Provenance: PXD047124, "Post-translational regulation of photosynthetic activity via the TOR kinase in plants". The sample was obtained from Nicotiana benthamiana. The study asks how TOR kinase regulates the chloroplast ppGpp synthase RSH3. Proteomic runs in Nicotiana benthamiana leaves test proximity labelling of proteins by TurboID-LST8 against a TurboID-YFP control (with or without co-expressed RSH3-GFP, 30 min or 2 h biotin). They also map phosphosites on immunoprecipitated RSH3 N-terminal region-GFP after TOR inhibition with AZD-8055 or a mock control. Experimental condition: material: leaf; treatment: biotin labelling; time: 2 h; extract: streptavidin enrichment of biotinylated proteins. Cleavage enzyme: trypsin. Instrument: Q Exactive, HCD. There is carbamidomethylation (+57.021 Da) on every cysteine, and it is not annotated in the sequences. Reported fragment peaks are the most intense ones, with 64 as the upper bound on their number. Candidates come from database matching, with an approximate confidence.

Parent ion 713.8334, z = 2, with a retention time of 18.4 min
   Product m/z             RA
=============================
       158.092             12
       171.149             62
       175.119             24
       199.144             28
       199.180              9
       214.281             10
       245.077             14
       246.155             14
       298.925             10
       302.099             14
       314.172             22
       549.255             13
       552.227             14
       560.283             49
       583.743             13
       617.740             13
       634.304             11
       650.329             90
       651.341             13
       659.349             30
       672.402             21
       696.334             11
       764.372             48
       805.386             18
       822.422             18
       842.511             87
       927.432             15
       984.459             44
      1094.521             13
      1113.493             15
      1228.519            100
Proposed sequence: VVDEGYNPSYGAR
Assignment confidence: 99%
Modifications: none | Monoisotopic mass: 1425.6525 Da | Bonds covered: 8 of 12 | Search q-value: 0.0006 | Residues whose order the peaks leave open: P8-G11
Ions assigned: 175.119 = y1; 246.155 = y2; 650.329 = y6; 764.372 = y7; 927.432 = y8; 984.459 = y9; 1113.493 = y10; 1228.519 = y11; 199.144 = b2; 314.172 = b3; 158.092 = y1-NH3; 171.149 = a2; 245.077 = DE internal; 302.099 = DEG internal